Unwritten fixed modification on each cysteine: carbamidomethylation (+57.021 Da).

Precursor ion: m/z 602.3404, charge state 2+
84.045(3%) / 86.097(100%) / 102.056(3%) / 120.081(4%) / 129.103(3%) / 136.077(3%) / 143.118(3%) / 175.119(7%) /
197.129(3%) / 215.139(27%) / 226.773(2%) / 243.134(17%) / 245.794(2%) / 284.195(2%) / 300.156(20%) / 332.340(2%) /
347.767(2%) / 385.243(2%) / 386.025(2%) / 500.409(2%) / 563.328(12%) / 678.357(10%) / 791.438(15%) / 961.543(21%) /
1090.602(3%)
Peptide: IEGLLDAFGLR
Confidence in the match: 0.99
Molecular formula: C55H90N14O16 | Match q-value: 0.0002 | From protein: ABC transporter domain-containing protein (SMACR_06701, A0A8S8ZTT0) | Location: 173-183 | Order not shown by the fragments: A7-L10
Peaks accounted for:
mz,ion
84.05,immonium E-H2O
86.10,immonium L/I
102.06,immonium E
120.08,immonium F
175.12,y1
215.14,a2
243.13,b2
284.20,internal GLL
300.16,b3
563.33,y5
678.36,y6
791.44,y7
961.54,y9
1090.60,y10

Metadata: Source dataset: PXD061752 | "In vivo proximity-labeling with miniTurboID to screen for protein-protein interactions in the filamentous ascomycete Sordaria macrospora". Taxon: Sordaria macrospora. Conditions of this sample: material: mycelium, biotin affinity-enriched proteins; medium: Biomalt maize medium. Proteins were proteolysed with trypsin. MS/MS acquired on Q Exactive HF. Fragment peaks have been charge-reduced to 1+ wherever their charge could be determined.